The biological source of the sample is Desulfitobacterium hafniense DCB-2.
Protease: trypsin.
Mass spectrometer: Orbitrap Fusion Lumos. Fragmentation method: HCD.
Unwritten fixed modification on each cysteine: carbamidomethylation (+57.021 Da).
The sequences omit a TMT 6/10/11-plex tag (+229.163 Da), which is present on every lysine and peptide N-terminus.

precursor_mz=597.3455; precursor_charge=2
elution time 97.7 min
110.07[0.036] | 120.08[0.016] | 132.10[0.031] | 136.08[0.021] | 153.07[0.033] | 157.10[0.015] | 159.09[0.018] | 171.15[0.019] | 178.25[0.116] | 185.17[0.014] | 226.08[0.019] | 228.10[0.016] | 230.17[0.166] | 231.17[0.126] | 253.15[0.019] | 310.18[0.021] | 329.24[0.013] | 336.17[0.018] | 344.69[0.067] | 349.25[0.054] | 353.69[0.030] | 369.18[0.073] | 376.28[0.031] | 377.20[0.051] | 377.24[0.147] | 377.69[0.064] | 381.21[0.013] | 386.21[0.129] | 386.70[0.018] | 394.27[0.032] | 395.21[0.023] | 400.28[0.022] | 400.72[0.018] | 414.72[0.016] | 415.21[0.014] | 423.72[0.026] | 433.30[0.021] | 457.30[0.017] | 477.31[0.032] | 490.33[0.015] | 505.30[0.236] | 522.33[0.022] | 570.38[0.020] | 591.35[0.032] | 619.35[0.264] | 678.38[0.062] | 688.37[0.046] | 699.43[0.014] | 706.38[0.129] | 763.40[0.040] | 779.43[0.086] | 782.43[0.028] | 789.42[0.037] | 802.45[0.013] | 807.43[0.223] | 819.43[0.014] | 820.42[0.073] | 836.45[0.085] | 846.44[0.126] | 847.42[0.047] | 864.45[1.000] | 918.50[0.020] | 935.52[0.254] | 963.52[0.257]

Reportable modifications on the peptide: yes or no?
Modifications to report: none.

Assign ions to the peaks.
[(132.10, "y1 +L"), (231.17, "y2 +V"), (377.24, "b1 +F"), (505.30, "b2 +Q"), (619.35, "b3 +N"), (706.38, "b4 +S"), (807.43, "b5 +T"), (864.45, "b6 +G"), (963.52, "b7 +V"), (688.37, "b4-H2O"), (789.42, "b5-H2O"), (846.44, "b6-H2O"), (847.42, "b6-NH3"), (349.25, "a1"), (477.31, "a2"), (591.35, "a3"), (678.38, "a4"), (779.43, "a5"), (836.45, "a6"), (935.52, "a7"), (157.10, "internal-GV"), (120.08, "imm F"), (230.17, "intact tag")]

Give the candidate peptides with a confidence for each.
FQNSTGVVL
Probability correct: 99%

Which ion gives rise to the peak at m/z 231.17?
m/z 231.17 is labelled y2, which refers to the last 2 residues (VL), charge 1+.

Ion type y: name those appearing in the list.
y1 and y2.

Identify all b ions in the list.
b1, b2, b3, b4, b5, b6 and b7.